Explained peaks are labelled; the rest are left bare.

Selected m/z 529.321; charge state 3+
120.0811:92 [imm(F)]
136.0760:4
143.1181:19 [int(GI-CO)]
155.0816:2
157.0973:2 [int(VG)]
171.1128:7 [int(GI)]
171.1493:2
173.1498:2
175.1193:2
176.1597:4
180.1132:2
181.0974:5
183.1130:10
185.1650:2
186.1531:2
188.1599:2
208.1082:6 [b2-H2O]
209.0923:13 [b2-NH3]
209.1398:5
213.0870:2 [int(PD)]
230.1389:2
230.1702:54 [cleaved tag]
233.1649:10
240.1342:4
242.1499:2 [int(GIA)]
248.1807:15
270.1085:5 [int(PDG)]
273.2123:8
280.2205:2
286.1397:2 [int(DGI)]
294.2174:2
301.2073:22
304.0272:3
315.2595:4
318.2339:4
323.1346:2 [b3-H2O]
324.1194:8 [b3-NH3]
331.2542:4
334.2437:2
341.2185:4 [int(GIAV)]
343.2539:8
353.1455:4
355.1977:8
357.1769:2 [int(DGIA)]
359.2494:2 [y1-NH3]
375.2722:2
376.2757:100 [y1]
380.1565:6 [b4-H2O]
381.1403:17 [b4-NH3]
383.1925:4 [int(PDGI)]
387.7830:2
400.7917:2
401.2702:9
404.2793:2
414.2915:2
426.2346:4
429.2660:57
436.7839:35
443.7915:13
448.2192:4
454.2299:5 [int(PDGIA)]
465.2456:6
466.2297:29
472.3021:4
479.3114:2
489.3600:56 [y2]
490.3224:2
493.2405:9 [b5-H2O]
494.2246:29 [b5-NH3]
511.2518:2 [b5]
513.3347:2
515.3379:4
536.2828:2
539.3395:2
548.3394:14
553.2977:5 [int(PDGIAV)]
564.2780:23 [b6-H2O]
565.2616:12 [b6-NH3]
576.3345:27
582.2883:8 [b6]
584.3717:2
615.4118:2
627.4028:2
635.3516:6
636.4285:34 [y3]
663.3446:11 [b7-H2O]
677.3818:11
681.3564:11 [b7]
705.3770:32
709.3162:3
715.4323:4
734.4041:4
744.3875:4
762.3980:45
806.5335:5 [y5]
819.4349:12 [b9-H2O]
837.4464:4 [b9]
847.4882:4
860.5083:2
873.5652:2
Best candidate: QPDGIAVVGIFLK[+229.1629]
Match probability: 0.99
Calculated mass: 1584.9442 Da
Explained intensity: 54%
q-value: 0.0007
Protein: Carbonic anhydrase 3 (Ca3, P16015)
Organism: Mus musculus
Residues the ladder does not order: Q1-I5

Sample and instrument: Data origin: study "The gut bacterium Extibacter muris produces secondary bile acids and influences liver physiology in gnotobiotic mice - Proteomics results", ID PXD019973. Material from Mus musculus was analysed. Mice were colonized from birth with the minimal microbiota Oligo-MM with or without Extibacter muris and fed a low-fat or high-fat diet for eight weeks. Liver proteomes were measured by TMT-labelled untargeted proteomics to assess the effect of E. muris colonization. The sample: material: liver. Protease for the digest: trypsin. Run on Q Exactive HF.